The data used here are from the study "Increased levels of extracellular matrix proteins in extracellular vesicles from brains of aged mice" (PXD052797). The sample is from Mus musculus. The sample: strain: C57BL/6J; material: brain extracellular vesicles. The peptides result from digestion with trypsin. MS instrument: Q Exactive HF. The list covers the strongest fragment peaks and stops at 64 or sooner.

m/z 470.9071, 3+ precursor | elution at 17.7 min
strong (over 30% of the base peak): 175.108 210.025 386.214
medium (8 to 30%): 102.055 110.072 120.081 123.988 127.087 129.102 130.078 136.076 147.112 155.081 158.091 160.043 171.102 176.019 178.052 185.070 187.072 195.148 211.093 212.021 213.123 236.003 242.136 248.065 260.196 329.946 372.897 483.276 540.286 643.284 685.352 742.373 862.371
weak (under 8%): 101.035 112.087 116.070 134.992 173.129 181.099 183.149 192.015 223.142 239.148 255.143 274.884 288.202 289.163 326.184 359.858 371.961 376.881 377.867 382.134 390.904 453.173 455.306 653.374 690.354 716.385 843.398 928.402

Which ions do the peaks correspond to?
289.163 [y3 +GGR] | 386.214 [y4 +P] | 483.276 [y5 +P] | 242.136 [y5^2+] | 540.286 [y6 +G] | 928.402 [y10] | 685.352 [b7] | 742.373 [b8 +G] | 158.091 [y1-NH3] | 239.148 [b2-NH3] | 120.081 [b2-NH3^2+] | 102.055 [immonium E] | 112.087 [immonium R-NH3]

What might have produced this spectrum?
VRGGLSDGEGPPGGR
Match confidence: 0.99

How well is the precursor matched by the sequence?
The error is -1.2 ppm, given a calculated m/z of 470.9077.